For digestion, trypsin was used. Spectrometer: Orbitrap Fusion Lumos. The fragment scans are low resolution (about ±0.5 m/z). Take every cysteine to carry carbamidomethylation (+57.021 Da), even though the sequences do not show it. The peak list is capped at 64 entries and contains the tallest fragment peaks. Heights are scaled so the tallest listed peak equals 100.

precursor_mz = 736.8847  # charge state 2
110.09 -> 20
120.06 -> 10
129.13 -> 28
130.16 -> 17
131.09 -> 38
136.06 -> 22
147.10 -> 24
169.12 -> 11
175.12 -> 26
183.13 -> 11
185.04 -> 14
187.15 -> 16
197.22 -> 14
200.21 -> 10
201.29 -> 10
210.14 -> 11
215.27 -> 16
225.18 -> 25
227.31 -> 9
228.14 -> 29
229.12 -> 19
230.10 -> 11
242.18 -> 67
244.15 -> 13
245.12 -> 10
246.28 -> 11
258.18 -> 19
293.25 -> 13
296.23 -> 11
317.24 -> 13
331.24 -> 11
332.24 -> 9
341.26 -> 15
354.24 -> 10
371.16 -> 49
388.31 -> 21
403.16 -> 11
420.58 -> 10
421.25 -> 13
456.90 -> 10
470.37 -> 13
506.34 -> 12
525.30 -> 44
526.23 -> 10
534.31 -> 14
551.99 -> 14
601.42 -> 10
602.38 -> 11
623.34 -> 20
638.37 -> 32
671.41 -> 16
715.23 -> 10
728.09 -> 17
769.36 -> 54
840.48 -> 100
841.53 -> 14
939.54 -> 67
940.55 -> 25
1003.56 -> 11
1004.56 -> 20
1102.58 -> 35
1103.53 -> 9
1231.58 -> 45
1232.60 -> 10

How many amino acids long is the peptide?
13 residues long.

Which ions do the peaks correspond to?
175.12: y1+
246.28: y2+
317.24: y3+
388.31: y4+
525.30: y5+
638.37: y6+
769.36: y7+
840.48: y8+
939.54: y9+
470.37: y9++
1102.58: y10+
551.99: y10++
1231.58: y11+
242.18: b2+
371.16: b3+
534.31: b4+
228.14: y2-H2O+
225.18: b2-NH3+
354.24: b3-NH3+
506.34: a4+
728.09: precursor-H2O++
110.09: H immonium
136.06: Y immonium
526.23: y5+ M+1
841.53: y8+ M+1
940.55: y9+ M+1
1103.53: y10+ M+1
1232.60: y11+ M+1

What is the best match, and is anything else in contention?
LQEYVAMLHAAAR
Estimated probability: 0.99